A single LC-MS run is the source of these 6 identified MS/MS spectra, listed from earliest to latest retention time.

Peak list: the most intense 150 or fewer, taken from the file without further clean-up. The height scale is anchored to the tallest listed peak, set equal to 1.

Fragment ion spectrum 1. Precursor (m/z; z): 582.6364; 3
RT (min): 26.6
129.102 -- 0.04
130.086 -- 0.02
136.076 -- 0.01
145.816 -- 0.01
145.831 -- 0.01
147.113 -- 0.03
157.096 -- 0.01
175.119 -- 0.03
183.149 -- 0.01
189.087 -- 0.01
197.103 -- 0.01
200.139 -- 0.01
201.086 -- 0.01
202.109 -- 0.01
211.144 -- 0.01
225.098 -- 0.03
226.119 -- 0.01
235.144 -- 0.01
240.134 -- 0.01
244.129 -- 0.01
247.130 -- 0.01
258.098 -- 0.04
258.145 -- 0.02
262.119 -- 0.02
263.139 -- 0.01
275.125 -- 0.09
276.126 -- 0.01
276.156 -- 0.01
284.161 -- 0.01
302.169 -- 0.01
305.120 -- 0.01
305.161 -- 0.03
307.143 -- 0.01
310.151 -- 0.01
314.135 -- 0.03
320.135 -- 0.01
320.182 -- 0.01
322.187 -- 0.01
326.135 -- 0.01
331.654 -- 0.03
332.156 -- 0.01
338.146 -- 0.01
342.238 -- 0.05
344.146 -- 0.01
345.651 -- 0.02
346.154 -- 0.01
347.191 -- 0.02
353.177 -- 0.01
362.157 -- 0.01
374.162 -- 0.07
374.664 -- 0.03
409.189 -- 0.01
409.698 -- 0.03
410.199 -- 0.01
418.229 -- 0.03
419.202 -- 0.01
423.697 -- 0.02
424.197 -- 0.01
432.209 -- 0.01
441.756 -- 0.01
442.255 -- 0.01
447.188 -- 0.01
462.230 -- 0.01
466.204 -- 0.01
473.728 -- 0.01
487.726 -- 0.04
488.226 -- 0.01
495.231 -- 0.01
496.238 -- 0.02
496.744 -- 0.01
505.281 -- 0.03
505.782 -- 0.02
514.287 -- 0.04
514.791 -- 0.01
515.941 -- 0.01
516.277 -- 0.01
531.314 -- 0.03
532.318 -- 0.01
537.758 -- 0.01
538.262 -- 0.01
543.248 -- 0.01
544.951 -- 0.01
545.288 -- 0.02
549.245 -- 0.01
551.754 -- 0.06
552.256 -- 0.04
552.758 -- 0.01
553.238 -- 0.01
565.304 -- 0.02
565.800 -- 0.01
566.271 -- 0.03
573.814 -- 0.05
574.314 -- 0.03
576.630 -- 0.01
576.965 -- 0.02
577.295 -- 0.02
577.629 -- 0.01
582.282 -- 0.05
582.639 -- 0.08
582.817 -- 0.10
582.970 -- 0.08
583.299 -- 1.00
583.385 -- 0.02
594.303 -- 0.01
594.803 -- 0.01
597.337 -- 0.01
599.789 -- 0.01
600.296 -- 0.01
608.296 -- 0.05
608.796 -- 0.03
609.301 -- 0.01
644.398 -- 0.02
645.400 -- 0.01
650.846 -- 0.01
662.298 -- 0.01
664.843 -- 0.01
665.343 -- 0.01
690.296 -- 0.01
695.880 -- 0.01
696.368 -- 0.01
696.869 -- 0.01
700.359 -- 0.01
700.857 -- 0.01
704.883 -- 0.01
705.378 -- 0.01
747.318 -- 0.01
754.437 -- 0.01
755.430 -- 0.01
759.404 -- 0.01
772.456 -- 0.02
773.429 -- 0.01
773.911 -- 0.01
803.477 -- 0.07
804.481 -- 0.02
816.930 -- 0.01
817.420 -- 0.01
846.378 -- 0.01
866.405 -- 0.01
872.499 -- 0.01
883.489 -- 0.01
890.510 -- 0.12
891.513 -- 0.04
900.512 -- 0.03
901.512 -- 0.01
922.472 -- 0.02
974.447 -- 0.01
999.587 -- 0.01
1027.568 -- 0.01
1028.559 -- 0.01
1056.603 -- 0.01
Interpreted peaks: 129.10 (y1-18), 130.09 (y1-17), 147.11 (y1), 201.09 (b2), 258.15 (y2-18), 276.16 (y2), 310.15 (a3), 320.14 (b3-18), 338.15 (b3), 345.65 (b6^2+), 346.15 (b6^2+ M+1), 347.19 (y3), 374.16 (b7^2+), 374.66 (b7^2+ M+1), 418.23 (y4), 423.70 (b8^2+), 424.20 (b8^2+ M+1), 441.76 (y8-18^2+), 442.26 (y8-18^2+ M+1), 466.20 (b4), 487.73 (b9^2+), 488.23 (b9^2+ M+1), 514.29 (y5-17), 515.94 (y14^3+), 516.28 (y14^3+ M+1), 531.31 (y5), 532.32 (y5 M+1), 544.95 (y15^3+), 545.29 (y15^3+ M+1), 551.75 (b10^2+), 552.26 (b10^2+ M+1), 552.76 (b10^2+ M+2), 553.24 (b5), 576.63 (precursor-18^3+), 576.97 (precursor-17^3+), 577.30 (precursor-17^3+ M+1), 577.63 (precursor-17^3+ M+2), 582.64 (precursor^3+), 582.97 (precursor^3+ M+1), 597.34 (y11^2+), 599.79 (b11-17^2+), 600.30 (b11-17^2+ M+1), 608.30 (b11^2+), 608.80 (b11^2+ M+1), 609.30 (b11^2+ M+2), 644.40 (y6), 645.40 (y6 M+1), 662.30 (a6), 664.84 (b12^2+), 665.34 (b12^2+ M+1), 690.30 (b6), 695.88 (y13-18^2+), 696.37 (y13-17^2+), 696.87 (y13-17^2+ M+1), 700.36 (b13^2+), 700.86 (b13^2+ M+1), 704.88 (y13^2+), 747.32 (b7), 755.43 (y7-17), 772.46 (y7), 816.93 (y15^2+), 846.38 (b8), 883.49 (y8-17), 900.51 (y8), 901.51 (y8 M+1), 974.45 (b9), 999.59 (y9), 1056.60 (y10)
Interpretation: (+42.01)-ASHQSHGVQQLLAAEK
Posterior probability: 0.99
Theoretical neutral mass: 1744.8856 Da
Precursor mass error: +1.0 ppm
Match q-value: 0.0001

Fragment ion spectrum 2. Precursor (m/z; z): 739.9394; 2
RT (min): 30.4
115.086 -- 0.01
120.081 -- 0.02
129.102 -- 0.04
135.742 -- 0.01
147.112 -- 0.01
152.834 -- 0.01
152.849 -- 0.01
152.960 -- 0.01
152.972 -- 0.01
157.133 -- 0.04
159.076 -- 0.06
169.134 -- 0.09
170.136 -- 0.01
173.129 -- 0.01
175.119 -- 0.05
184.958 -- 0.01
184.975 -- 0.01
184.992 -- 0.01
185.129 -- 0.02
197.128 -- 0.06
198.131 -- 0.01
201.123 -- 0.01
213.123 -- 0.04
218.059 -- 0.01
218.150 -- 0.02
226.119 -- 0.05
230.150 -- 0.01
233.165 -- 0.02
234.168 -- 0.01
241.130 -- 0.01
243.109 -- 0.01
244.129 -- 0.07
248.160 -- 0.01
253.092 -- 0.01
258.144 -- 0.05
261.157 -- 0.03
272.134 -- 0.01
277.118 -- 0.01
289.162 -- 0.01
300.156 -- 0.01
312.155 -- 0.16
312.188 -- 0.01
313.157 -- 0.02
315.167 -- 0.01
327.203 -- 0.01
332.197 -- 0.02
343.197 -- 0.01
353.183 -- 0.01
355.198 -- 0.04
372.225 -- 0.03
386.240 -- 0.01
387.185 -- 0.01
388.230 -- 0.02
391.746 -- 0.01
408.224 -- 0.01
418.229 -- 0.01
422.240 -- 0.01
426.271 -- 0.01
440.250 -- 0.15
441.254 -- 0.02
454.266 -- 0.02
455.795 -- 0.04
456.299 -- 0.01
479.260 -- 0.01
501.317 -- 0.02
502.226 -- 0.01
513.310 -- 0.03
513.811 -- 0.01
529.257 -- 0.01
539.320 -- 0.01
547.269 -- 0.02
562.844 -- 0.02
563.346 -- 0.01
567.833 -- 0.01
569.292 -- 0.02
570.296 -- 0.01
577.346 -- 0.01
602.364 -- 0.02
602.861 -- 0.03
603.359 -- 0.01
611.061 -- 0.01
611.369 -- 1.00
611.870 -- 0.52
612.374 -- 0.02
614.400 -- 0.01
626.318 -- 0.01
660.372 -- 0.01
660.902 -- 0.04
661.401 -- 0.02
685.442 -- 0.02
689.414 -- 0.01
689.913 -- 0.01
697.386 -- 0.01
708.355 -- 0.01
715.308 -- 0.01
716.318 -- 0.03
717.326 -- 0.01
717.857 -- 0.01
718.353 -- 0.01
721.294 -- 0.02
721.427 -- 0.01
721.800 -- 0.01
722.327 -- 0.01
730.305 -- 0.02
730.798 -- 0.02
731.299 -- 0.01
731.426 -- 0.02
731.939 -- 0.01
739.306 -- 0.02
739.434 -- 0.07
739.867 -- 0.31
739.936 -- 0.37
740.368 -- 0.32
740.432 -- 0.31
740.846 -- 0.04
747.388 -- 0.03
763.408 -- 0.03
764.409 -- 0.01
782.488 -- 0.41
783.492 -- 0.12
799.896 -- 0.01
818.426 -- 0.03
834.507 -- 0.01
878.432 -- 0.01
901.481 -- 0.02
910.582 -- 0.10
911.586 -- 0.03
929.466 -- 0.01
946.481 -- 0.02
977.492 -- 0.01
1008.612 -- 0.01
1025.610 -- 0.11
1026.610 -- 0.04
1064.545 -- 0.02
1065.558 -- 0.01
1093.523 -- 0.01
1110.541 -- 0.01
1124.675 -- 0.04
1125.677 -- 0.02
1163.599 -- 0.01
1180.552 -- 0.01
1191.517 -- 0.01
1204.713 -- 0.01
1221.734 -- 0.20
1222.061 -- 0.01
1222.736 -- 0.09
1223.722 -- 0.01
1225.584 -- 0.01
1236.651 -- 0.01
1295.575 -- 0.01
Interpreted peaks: 157.13 (int AL-28), 159.08 (b2), 169.13 (int VP-28), 170.14 (int VP-28 M+1), 175.12 (y1), 185.13 (int AL), 197.13 (int VP), 198.13 (int VP M+1), 230.15 (a3), 244.13 (int DK), 258.14 (b3), 272.13 (y2-17), 289.16 (y2), 312.16 (int PVD), 313.16 (int PVD M+1), 327.20 (a4), 343.20 (int VDK), 355.20 (b4), 388.23 (y3), 391.75 (y7^2+), 426.27 (a5), 440.25 (int PVDK), 441.25 (int PVDK M+1), 454.27 (b5), 455.80 (y8^2+), 456.30 (y8^2+ M+1), 501.32 (y4), 513.31 (y9^2+), 513.81 (y9^2+ M+1), 562.84 (y10^2+), 563.35 (y10^2+ M+1), 569.29 (b6), 570.30 (b6 M+1), 602.36 (y11-18^2+), 602.86 (y11-17^2+), 603.36 (y11-17^2+ M+1), 611.37 (y11^2+), 611.87 (y11^2+ M+1), 612.37 (y11^2+ M+2), 614.40 (y5), 660.90 (y12^2+), 661.40 (y12^2+ M+1), 685.44 (y6), 689.41 (y13^2+), 689.91 (y13^2+ M+1), 697.39 (b7), 731.43 (precursor-17^2+), 739.94 (precursor^2+), 740.43 (precursor^2+ M+1), 782.49 (y7), 783.49 (y7 M+1), 910.58 (y8), 911.59 (y8 M+1), 1025.61 (y9), 1026.61 (y9 M+1), 1124.68 (y10), 1125.68 (y10 M+1), 1204.71 (y11-17), 1221.73 (y11), 1222.74 (y11 M+1)
Interpretation: TGVPVDKPALIVNR
Posterior probability: 0.99
Theoretical neutral mass: 1477.8617 Da
Precursor mass error: +1.7 ppm
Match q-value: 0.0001
Further peaks fit a co-eluting peptide: TREDVDGEFAALR [z=2] - 502.23 (b4), 577.35 (y5), 716.32 (b6), 763.41 (y7), 878.43 (y8)

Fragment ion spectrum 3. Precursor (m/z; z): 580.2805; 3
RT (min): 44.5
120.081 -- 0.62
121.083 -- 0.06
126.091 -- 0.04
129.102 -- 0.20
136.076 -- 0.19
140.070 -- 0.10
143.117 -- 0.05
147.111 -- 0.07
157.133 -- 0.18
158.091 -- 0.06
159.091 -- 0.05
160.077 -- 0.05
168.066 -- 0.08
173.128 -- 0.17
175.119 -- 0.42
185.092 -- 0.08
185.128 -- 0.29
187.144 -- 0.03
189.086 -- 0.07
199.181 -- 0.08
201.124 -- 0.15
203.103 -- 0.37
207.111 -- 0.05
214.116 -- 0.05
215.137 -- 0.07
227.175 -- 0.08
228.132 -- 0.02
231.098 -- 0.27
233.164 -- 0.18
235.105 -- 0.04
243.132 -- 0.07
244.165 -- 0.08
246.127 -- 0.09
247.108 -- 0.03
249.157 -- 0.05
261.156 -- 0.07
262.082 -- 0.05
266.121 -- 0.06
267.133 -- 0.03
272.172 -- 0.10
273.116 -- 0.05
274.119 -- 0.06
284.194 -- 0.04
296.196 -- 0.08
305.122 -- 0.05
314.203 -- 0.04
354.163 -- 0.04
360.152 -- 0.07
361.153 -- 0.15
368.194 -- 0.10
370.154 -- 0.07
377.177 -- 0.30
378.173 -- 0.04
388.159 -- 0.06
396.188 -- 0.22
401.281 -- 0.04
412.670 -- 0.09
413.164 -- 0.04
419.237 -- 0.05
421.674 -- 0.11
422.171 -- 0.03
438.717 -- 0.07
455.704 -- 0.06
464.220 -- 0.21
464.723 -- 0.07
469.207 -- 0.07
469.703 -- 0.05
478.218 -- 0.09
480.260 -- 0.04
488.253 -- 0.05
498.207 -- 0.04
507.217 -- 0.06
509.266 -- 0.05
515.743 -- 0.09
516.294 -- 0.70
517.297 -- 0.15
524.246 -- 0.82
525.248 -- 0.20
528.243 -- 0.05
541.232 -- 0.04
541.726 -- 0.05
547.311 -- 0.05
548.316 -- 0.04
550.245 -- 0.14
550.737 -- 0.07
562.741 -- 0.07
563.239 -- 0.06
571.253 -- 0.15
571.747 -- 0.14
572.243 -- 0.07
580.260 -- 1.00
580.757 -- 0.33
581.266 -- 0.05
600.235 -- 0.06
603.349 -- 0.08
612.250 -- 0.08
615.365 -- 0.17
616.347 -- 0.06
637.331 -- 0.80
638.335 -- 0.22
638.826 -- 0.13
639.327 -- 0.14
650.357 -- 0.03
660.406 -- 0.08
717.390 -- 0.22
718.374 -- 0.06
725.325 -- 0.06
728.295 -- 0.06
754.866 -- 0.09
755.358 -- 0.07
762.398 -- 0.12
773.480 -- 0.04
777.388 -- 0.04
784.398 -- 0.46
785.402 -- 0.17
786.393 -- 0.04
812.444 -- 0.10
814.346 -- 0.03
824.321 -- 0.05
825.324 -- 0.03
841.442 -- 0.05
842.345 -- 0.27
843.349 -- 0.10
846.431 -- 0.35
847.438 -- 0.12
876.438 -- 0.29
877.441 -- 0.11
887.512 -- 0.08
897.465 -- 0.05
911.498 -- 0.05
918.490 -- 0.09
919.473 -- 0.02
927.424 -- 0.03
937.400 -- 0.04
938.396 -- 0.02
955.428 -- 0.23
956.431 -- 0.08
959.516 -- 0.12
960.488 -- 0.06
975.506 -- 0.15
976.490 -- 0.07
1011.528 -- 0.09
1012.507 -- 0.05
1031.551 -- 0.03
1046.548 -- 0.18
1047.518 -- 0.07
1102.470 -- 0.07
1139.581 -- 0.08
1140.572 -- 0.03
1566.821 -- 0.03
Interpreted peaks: 120.08 (imm. F), 121.08 (imm. F M+1), 158.09 (y1-17), 175.12 (y1), 203.10 (a2), 228.13 (int NL), 231.10 (b2), 273.12 (y2-17), 360.15 (y3-17), 370.15 (int TMH), 377.18 (y3), 412.67 (b7-18^2+), 413.16 (b7-17^2+), 421.67 (b7^2+), 469.21 (b8-18^2+), 478.22 (b8^2+), 507.22 (y4-17), 524.25 (y4), 525.25 (y4 M+1), 637.33 (y5), 638.34 (y5 M+1), 638.83 (y10^2+), 639.33 (y10^2+ M+1), 728.30 (b6), 754.87 (y12^2+), 784.40 (y6), 785.40 (y6 M+1), 814.35 (a7), 842.35 (b7), 843.35 (b7 M+1), 955.43 (b8), 956.43 (b8 M+1), 1011.53 (y8), 1139.58 (y9)
Interpretation: TETMHQNLFLFSDR
Posterior probability: 0.99
Theoretical neutral mass: 1737.8145 Da
Precursor mass error: +3.0 ppm
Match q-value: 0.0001

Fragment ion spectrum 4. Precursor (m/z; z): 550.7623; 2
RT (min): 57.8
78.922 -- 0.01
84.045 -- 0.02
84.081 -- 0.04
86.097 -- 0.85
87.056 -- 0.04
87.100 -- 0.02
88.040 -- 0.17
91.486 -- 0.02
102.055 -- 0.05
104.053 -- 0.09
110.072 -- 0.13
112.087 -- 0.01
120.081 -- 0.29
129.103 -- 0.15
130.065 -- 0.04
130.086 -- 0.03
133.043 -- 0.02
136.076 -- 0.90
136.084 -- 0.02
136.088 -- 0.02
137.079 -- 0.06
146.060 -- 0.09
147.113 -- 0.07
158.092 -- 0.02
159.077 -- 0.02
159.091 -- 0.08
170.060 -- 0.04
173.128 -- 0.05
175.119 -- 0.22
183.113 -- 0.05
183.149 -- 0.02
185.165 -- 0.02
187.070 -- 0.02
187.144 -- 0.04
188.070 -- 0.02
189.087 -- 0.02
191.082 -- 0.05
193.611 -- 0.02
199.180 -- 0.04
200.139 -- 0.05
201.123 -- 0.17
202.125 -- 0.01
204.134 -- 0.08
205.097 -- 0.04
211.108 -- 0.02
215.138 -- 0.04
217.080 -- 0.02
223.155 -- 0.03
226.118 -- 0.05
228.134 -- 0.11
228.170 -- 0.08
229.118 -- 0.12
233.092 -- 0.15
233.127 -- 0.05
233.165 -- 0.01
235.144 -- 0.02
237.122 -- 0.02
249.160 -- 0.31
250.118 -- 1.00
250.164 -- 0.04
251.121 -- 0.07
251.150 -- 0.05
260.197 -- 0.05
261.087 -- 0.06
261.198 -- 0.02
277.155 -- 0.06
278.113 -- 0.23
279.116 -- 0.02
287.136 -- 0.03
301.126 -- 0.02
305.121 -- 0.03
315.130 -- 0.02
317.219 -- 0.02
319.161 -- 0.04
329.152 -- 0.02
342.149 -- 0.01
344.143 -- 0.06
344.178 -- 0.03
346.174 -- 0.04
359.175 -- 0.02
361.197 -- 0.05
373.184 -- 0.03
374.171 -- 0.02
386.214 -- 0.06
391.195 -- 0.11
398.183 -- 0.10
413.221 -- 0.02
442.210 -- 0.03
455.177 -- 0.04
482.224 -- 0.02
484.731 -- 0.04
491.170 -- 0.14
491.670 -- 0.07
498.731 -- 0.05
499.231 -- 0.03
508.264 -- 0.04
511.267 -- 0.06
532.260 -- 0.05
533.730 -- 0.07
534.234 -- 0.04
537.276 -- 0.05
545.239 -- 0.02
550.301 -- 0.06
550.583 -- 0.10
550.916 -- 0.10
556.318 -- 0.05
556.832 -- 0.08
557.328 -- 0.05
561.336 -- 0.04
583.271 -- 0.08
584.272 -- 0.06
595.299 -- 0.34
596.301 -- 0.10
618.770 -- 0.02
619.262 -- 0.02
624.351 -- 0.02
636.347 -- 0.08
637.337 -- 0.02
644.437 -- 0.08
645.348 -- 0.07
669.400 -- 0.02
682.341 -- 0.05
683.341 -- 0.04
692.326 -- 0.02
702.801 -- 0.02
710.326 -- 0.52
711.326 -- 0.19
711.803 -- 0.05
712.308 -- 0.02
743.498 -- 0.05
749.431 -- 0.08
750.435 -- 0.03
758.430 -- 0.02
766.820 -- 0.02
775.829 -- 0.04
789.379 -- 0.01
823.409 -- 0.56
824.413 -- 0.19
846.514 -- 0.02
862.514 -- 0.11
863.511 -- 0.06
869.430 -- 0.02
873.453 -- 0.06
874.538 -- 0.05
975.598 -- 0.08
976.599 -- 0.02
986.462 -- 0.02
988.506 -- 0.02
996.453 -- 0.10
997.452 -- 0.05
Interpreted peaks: 86.10 (imm. L/I), 87.06 (a1), 87.10 (imm. L/I M+1), 88.04 (imm. D), 112.09 (imm. R-17), 120.08 (imm. F), 136.08 (imm. Y), 137.08 (imm. Y M+1), 158.09 (y1-17), 159.09 (imm. W), 175.12 (y1), 249.16 (int YL-28), 250.12 (a2), 250.16 (int YL-28 M+1), 251.12 (a2 M+1), 261.09 (b2-17), 277.16 (int YL), 278.11 (b2), 279.12 (b2 M+1), 361.20 (y2), 373.18 (b3-18), 374.17 (b3-17), 391.20 (b3), 484.73 (y7-18^2+), 508.26 (y3), 595.30 (y4), 596.30 (y4 M+1), 710.33 (y5), 711.33 (y5 M+1), 823.41 (y6), 824.41 (y6 M+1)
Interpretation: NYLDSFWR
Posterior probability: 0.99
Theoretical neutral mass: 1099.5087 Da
Precursor mass error: +1.2 ppm
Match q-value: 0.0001
Further peaks fit a co-eluting peptide: VEIQDAFYVTYDGK [z=3] - 147.11 (y1), 204.13 (y2), 229.12 (b2), 319.16 (y3), 482.22 (y4), 583.27 (y5), 682.34 (y6)

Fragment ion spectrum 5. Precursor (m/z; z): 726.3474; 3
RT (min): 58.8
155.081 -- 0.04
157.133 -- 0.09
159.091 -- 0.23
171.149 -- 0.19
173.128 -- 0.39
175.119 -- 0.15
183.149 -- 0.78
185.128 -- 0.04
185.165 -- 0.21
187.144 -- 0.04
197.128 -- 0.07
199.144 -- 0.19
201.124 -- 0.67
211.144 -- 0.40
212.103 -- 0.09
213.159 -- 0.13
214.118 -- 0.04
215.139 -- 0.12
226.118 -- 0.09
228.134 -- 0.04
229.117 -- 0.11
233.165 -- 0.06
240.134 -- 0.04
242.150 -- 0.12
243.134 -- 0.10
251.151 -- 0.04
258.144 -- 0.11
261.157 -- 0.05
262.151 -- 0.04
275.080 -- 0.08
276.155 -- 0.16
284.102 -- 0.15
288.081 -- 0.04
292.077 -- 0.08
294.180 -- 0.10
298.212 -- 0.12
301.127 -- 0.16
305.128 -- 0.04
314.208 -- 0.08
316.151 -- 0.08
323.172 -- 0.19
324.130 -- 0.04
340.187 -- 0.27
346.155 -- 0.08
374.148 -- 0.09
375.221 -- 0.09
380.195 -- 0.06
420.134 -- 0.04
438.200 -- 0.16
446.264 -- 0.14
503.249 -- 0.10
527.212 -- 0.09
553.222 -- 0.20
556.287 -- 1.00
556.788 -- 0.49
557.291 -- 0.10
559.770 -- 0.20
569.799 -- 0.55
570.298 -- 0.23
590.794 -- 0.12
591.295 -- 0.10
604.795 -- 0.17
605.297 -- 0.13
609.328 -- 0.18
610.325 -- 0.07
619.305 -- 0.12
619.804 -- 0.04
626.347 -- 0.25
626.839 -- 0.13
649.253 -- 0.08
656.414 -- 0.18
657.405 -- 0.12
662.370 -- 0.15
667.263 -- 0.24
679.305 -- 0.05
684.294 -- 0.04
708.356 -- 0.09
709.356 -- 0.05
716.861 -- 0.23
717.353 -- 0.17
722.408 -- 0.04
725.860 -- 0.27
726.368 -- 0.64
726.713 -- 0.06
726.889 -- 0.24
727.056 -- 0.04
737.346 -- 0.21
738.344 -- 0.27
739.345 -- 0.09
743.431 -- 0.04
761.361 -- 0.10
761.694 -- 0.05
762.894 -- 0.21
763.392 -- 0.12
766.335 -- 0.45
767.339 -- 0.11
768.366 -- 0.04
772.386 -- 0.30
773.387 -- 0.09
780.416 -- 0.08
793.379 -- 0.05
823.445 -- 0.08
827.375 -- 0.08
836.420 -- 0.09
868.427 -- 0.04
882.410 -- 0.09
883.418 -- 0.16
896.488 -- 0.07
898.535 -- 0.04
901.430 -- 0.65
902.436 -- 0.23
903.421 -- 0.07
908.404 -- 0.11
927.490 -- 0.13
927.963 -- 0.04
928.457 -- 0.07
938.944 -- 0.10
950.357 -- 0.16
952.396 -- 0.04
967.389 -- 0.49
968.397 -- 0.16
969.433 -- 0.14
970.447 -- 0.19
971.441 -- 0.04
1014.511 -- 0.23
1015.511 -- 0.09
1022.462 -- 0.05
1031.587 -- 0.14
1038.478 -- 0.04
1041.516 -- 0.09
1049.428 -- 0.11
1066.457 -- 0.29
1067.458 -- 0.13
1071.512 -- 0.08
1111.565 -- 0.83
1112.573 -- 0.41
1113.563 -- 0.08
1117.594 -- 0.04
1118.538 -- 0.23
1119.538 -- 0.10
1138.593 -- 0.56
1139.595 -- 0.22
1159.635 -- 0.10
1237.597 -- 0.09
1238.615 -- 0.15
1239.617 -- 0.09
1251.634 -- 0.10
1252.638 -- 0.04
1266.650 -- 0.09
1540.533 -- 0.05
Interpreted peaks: 159.09 (imm. W), 214.12 (int GGV), 258.14 (y2-18), 276.16 (y2), 284.10 (b2-17), 288.08 (int DDG), 301.13 (b2), 323.17 (int PPQ), 340.19 (int PIE), 375.22 (y3), 438.20 (int PPQD), 446.26 (y4), 503.25 (int PIEY), 527.21 (int EYYA), 553.22 (int PPQDD), 556.29 (y9^2+), 556.79 (y9^2+ M+1), 557.29 (y9^2+ M+2), 609.33 (y5), 737.35 (int PIEYYA), 772.39 (y6), 773.39 (y6 M+1), 883.42 (y7-18), 901.43 (y7), 902.44 (y7 M+1), 938.94 (y17^2+), 950.36 (b9-17), 967.39 (b9), 968.40 (b9 M+1), 1014.51 (y8), 1015.51 (y8 M+1), 1049.43 (b10-17), 1066.46 (b10), 1067.46 (b10 M+1), 1111.57 (y9), 1112.57 (y9 M+1)
Interpretation: WNPPQDDGGVPIEYYAVEK
Posterior probability: 0.99
Theoretical neutral mass: 2176.0113 Da
Precursor mass error: +4.2 ppm
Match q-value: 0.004

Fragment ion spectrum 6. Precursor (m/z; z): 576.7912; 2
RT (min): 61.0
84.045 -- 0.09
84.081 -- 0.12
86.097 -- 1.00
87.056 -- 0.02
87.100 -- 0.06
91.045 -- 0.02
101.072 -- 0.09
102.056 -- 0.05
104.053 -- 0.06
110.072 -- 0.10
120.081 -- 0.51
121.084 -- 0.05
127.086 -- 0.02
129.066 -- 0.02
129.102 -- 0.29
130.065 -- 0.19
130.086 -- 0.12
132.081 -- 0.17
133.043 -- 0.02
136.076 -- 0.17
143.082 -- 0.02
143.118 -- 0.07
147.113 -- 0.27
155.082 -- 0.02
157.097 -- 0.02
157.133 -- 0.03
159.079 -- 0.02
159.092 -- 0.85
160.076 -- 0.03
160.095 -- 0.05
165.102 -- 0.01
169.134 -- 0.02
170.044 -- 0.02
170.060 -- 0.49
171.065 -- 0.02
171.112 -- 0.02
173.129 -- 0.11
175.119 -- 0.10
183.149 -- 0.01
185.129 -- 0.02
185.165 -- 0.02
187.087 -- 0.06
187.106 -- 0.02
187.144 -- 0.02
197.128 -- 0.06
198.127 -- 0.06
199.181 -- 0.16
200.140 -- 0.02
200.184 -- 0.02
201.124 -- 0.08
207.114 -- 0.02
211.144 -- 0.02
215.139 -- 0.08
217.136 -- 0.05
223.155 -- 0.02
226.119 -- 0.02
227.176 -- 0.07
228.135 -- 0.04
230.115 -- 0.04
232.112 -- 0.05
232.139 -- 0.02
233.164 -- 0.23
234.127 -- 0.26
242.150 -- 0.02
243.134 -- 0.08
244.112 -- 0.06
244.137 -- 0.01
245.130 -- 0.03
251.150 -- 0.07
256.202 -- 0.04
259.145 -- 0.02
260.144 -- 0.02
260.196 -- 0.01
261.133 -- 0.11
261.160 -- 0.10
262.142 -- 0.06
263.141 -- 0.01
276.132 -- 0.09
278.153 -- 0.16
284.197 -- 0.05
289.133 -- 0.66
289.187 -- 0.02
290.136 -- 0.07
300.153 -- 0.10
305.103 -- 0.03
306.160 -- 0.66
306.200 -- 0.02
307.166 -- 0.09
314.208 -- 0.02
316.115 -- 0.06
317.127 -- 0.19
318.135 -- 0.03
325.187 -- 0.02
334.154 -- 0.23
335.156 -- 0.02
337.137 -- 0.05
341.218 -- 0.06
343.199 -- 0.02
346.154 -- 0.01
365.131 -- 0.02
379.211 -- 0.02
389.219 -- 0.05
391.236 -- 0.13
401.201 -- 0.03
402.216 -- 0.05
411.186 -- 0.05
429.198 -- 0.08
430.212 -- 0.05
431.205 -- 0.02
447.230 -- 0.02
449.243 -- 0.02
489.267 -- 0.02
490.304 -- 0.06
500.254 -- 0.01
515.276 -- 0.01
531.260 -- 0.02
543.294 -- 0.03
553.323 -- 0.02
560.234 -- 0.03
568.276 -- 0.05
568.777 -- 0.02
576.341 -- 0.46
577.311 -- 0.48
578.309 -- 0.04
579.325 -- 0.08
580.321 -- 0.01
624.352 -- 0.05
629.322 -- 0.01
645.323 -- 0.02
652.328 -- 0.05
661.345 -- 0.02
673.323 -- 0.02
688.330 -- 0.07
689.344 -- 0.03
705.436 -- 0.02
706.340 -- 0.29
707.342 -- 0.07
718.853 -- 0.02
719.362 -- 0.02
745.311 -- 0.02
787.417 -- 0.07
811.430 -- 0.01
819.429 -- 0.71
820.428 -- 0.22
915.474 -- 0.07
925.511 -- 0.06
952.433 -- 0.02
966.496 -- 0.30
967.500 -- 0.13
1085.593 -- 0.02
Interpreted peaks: 84.05 (imm. E-18), 84.08 (imm. K-17), 86.10 (imm. L/I), 87.10 (imm. L/I M+1), 102.06 (imm. E), 104.05 (imm. M), 120.08 (imm. F), 121.08 (imm. F M+1), 129.10 (y1-18), 130.09 (y1-17), 147.11 (y1), 159.09 (imm. W), 160.10 (imm. W M+1), 215.14 (int LE-28), 217.14 (int LM-28), 233.16 (int FL-28), 243.13 (int LE), 244.14 (int LE M+1), 245.13 (int LM), 260.14 (y2-18), 261.16 (int FL), 278.15 (y2), 300.15 (int LEG), 306.16 (a2), 307.17 (a2 M+1), 316.12 (int EGE), 334.15 (b2), 335.16 (b2 M+1), 391.24 (y3), 429.20 (int LEGE), 568.28 (precursor-17^2+), 568.78 (precursor-17^2+ M+1), 688.33 (y6-18), 706.34 (y6), 707.34 (y6 M+1), 819.43 (y7), 820.43 (y7 M+1), 966.50 (y8), 967.50 (y8 M+1)
Interpretation: WFLEGELMK
Posterior probability: 0.99
Theoretical neutral mass: 1151.5685 Da
Precursor mass error: -0.6 ppm
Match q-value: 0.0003

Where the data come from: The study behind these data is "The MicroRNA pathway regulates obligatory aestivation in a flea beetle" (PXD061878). The analysed material came from Psylliodes chrysocephalus. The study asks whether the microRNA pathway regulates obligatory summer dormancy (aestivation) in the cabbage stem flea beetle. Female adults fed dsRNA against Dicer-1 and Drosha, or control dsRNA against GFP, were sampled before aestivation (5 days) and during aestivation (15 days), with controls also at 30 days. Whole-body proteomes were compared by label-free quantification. Conditions of this sample: material: whole body, adult females (pool of 4). The proteins had been digested by trypsin. Measured on Q Exactive (HCD).